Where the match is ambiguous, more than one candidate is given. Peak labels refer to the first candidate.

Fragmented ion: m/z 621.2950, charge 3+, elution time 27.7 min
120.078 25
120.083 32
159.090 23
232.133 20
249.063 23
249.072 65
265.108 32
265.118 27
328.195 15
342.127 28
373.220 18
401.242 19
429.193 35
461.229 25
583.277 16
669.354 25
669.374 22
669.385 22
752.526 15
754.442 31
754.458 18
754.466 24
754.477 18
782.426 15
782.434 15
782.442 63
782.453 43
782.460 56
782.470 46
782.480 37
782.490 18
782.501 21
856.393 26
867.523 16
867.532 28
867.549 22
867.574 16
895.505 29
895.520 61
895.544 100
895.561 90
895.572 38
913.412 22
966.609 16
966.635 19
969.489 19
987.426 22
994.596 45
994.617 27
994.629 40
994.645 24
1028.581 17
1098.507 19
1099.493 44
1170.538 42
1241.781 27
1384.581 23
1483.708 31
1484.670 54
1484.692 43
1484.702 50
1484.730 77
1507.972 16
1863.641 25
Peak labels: y2 +VN at 232.133, b5 at 583.277, b7 +SW at 856.393, b8 +G at 913.412, b10 +GQ at 1098.507, b14 at 1483.708, immonium F at 120.083, immonium W at 159.090, b14 isotope at 1484.702
Likeliest peptide: IPEDQSWGGQATNVFVN
Probability correct: 0.90
Monoisotopic mass: 1860.8642 Da
Mass error: -0.6 ppm
Matched intensity: 12%
Bond coverage: 6 of 16
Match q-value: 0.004
Species: Homo sapiens
Measured neutral mass: 1860.863 Da
Residues the ladder does not order: I1-Q5, S6-W7, G9-Q10, A11-V14, V16-N17

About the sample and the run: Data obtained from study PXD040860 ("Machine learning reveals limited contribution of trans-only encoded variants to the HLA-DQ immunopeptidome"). Source species: Homo sapiens. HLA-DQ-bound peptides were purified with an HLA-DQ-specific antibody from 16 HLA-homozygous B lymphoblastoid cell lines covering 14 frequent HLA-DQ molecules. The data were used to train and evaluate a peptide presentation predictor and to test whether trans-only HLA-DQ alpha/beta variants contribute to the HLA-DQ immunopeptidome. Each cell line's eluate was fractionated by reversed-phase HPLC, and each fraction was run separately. Conditions of this sample: run type: fraction series; strain: IHW09090; material: HLA-homozygous B lymphoblastoid cells; medium: RPMI with 15% fetal bovine serum and sodium pyruvate; extract: HLA-DQ-bound peptides (SPVL3 antibody affinity eluate); fraction: RP-HPLC fraction 22. There was no protease digestion in this experiment. For these measurements the instrument was TripleTOF 5600.